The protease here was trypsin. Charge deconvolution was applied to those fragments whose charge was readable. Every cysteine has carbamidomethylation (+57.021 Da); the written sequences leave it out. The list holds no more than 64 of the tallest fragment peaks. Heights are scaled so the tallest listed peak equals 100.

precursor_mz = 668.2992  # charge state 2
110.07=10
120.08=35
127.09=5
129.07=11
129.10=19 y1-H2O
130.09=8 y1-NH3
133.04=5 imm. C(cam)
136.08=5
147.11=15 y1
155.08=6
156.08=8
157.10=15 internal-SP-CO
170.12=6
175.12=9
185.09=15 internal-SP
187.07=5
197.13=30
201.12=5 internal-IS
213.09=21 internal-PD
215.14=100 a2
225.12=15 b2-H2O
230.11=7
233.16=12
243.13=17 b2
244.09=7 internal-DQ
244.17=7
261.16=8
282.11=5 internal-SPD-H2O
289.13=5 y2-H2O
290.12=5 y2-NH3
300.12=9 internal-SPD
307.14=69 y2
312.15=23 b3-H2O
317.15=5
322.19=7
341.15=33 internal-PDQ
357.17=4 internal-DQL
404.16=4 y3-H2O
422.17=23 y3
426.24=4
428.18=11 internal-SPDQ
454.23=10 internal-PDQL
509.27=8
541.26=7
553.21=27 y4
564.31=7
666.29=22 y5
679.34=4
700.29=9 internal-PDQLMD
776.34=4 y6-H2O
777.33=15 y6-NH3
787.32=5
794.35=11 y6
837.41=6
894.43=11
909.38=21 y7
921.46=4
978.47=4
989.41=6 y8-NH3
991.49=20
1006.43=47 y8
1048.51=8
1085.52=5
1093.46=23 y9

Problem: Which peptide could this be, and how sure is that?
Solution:
  EISPDQLMDCK (very strong)

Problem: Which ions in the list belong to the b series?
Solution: b2.

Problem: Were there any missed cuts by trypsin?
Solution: Zero.

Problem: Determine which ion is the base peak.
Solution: The ion observed at m/z 215.14 is a2. It represents the first 2 residues (EI), charge 1+, minus CO.